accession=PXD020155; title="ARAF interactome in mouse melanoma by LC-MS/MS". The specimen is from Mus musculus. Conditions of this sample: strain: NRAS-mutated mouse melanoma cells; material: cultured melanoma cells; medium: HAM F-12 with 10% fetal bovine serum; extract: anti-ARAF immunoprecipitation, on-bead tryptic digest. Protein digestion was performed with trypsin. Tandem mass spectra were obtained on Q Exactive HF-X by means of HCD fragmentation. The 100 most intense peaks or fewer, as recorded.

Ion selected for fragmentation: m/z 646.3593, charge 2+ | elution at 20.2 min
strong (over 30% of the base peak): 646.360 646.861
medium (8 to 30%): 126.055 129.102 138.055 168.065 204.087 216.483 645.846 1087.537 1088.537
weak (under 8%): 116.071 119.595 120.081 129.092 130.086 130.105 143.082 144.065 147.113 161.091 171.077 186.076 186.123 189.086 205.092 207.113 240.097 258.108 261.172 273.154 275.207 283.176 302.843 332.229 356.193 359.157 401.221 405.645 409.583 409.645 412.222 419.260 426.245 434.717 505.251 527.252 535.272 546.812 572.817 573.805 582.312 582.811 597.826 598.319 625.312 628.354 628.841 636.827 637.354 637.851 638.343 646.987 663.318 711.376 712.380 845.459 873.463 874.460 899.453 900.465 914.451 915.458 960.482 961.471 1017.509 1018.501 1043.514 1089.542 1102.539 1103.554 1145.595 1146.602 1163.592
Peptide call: FGGSRTGPLSGKK [confident]
Formula: C56H94N18O17 | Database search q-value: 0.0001
Interpreted peaks: {"120.081": "imm F", "129.102": "y1-18", "130.086": "y1-17", "130.105": "y1-18 M+1", "147.113": "y1", "275.207": "y2", "332.229": "y3", "419.260": "y4", "505.251": "b5", "572.817": "y12^2", "637.354": "precursor-18^2", "637.851": "precursor-18^2 M+1", "646.360": "precursor^2", "646.861": "precursor^2 M+1", "663.318": "b7", "845.459": "a9", "873.463": "b9", "874.460": "b9 M+1", "960.482": "b10", "1017.509": "b11", "1145.595": "b12", "1146.602": "b12 M+1"}